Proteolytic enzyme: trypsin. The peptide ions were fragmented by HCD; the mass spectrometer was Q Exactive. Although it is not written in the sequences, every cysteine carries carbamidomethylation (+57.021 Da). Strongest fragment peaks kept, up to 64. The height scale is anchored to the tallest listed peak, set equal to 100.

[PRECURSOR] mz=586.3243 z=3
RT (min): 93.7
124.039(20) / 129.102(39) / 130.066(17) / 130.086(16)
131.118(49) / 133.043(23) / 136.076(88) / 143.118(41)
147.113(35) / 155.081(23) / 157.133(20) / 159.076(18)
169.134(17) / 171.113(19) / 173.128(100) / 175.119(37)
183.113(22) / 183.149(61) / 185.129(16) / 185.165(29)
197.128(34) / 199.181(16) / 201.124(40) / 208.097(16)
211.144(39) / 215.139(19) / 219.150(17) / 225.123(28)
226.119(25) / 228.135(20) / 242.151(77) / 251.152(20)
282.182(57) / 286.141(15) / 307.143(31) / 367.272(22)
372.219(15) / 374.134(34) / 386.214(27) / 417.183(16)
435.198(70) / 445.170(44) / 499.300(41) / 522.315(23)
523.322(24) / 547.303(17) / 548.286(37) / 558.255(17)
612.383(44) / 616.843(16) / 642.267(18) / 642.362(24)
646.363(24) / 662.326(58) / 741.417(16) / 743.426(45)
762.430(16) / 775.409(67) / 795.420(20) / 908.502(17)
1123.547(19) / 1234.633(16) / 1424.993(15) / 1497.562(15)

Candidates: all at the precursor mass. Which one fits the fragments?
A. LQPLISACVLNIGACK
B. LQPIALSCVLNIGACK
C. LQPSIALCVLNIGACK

Answer: B (LQPIALSCVLNIGACK).

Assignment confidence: very high
Fragment annotation: 129.102 [y1-H2O+], 130.086 [y1-NH3+], 133.043 [Imm-C(cam)], 147.113 [y1+], 225.123 [b2-NH3+], 242.151 [b2+], 282.182 [int PIA], 307.143 [y2+], 435.198 [y4+], 523.322 [b5+], 548.286 [y5+], 662.326 [y6+], 775.409 [y7+], 1234.633 [y11+]